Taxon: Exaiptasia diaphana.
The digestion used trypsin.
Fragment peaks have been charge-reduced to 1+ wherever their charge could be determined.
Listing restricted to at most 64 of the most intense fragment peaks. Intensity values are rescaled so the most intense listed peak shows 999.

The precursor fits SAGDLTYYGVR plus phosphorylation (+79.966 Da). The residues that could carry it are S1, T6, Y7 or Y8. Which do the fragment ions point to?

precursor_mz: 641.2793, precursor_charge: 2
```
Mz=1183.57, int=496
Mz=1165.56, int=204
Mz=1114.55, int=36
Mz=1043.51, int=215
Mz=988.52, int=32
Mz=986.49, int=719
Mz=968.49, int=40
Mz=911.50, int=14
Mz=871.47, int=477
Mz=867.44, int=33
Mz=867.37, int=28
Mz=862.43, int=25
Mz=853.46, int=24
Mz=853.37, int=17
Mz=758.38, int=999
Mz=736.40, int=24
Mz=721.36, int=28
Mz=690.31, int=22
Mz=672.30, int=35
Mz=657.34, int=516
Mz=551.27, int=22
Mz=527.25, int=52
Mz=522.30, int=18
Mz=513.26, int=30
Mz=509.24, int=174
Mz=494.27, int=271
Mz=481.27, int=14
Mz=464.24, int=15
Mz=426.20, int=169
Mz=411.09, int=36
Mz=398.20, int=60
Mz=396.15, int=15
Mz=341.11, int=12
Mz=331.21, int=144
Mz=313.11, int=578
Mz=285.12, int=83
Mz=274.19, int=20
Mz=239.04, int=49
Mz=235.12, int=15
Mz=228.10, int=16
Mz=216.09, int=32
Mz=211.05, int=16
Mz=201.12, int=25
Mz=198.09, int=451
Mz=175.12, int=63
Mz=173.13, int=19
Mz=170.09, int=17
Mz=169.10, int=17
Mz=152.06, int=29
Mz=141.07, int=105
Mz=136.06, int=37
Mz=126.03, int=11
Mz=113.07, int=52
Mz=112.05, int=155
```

The site is S1, that is, S(+79.97)AGDLTYYGVR. Judged by y(6) at 758.38, y(7) at 871.47 and y(8) at 986.49, the fit is to S1 and not to T6. Compatible with y(5) at 657.34, y(6) at 758.38 and y(8) at 986.49: S1. Not compatible: Y7. y(5) at 657.34, y(6) at 758.38 and y(8) at 986.49: consistent with S1, not with Y8.

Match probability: 99%
Ion assignments: b(2)-H3PO4 = 141.07; y(1) = 175.12; b(3)-H3PO4 = 198.09; a(2) = 211.05; b(2) = 239.04; y(2) = 274.19; b(4)-H3PO4 = 313.11; y(3) = 331.21; b(4) = 411.09; b(5)-H3PO4 = 426.20; y(4) = 494.27; y(9)-H2O++ = 513.26; b(6)-H3PO4 = 527.25; y(5) = 657.34; b(7)-H3PO4 = 690.31; y(6) = 758.38; b(8)-H3PO4 = 853.37; y(7)-H2O = 853.46; y(7) = 871.47; y(8)-H2O = 968.49; y(8) = 986.49; y(9) = 1043.51; y(10) = 1114.55